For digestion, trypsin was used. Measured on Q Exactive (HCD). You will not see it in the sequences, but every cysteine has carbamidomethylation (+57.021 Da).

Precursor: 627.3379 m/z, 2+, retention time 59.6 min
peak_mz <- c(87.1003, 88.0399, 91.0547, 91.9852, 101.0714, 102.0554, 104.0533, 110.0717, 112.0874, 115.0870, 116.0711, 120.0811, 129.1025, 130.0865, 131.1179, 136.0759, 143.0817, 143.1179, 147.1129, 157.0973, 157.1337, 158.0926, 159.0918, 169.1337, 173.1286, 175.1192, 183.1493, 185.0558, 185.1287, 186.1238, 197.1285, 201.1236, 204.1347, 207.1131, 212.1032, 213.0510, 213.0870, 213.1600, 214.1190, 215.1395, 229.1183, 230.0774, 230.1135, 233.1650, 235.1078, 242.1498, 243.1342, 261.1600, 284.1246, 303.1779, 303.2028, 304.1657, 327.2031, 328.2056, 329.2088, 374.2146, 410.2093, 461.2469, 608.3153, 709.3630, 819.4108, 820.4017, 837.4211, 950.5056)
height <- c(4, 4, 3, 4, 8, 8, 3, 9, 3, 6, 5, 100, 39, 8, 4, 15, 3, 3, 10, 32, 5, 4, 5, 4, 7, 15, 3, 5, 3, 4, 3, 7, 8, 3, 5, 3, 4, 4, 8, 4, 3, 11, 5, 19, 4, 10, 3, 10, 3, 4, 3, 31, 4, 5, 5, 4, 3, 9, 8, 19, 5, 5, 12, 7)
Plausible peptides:
1. [Carbamyl]-LFLQTFSAGAR | probable
Calculated monoisotopic mass: 1252.6564 Da; Intensity explained: 64%; Order not shown by the fragments: G9-A10
Fragment matches: 175.12 (y1 +R); 303.18 (y3 +GA); 374.21 (y4 +A); 461.25 (y5 +S); 608.32 (y6 +F); 709.36 (y7 +T); 837.42 (y8 +Q); 950.51 (y9 +L); 157.10 (b1 +[Carbamyl]-L); 304.17 (b2 +F); 158.09 (y1-NH3); 819.41 (y8-H2O); 820.40 (y8-NH3); 410.21 (y8-H2O++); 129.10 (a1); 207.11 (FS-CO internal); 212.10 (QT-H2O internal); 230.11 (QT internal); 233.17 (FL-CO internal); 235.11 (FS internal); 242.15 (LQ internal); 261.16 (FL internal); 101.07 (immonium Q); 112.09 (immonium R-NH3); 120.08 (immonium F)